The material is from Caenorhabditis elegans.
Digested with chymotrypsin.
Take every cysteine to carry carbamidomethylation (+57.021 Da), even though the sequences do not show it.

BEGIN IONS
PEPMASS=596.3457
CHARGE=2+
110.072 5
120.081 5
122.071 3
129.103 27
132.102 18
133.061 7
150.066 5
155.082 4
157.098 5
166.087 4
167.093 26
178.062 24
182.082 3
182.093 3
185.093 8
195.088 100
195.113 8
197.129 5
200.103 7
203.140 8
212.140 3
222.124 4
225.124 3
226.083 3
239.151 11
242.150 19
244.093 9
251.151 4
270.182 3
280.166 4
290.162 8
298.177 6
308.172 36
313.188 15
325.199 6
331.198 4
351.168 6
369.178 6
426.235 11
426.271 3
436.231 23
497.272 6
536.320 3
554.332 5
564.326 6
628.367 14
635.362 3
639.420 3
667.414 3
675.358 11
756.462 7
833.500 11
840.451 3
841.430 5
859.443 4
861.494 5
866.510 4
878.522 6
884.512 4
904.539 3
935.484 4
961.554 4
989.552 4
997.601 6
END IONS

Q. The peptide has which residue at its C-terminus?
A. Leucine or isoleucine, L/I.

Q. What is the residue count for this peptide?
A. Length: 11 residues.

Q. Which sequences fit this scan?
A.
#1 GHLQKPSIQAL (0.99)

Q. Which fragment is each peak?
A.
110.072 immonium H
132.102 y1
157.098 int PS-CO
167.093 a2
185.093 int PS
195.088 b2
200.103 int QA
203.140 y2
242.150 int LQ
251.151 int HL
280.166 int PSI-H2O
290.162 b3-H2O
298.177 int PSI
308.172 b3
313.188 y3-H2O
331.198 y3
426.235 int PSIQ
426.271 y4-H2O
436.231 b4
497.272 int PSIQA
564.326 b5
628.367 y6
756.462 y7
833.500 a8
861.494 b8
866.510 y8-H2O
961.554 a9
989.552 b9
997.601 y9

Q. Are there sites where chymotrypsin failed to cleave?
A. Missed cleavages: 1; C-terminal to L3.